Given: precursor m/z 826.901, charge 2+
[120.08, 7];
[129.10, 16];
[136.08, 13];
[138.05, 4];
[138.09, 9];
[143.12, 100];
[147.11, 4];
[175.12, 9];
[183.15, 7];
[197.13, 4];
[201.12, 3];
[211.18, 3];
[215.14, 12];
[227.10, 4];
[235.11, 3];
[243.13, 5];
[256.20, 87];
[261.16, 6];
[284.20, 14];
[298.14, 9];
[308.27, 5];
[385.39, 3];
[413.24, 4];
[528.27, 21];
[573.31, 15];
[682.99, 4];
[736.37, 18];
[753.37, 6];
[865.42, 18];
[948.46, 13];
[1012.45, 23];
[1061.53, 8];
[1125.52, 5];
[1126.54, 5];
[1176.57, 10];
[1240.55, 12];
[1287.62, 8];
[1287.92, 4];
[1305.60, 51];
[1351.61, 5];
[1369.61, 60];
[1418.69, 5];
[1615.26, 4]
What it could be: {"[Carbamidomethyl]-IIEDIM[Oxidation]EYGNVQR": 0.55}
Neutral mass: 1651.787 Da
Peak identities:
- immonium Y, 136.08
- a1, 143.12
- y1, 175.12
- internal IE-28, 215.14
- internal IE, 243.13
- a2, 256.20
- b2, 284.20
- b3, 413.24
- b4, 528.27
- y5, 573.31
- y6, 736.37
- y7, 865.42
- y8-64, 948.46
- y8, 1012.45
- y9-64, 1061.53
- y10-64, 1176.57
- y10, 1240.55
- y11-64, 1305.60
- y11, 1369.61
- y12-64, 1418.69

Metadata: The sample was sourced from Flavobacterium johnsoniae. Experimental condition: strain: CJ1827 (streptomycin-resistant derivative of ATCC 17061); material: cell lysate; medium: Casitone Yeast Extract (CYE); extract: anti-GFP co-immunoprecipitation after DSSO cross-linking. The enzyme used for digestion was trypsin. The data come from Q Exactive Plus. Charge deconvolution was applied to those fragments whose charge was readable.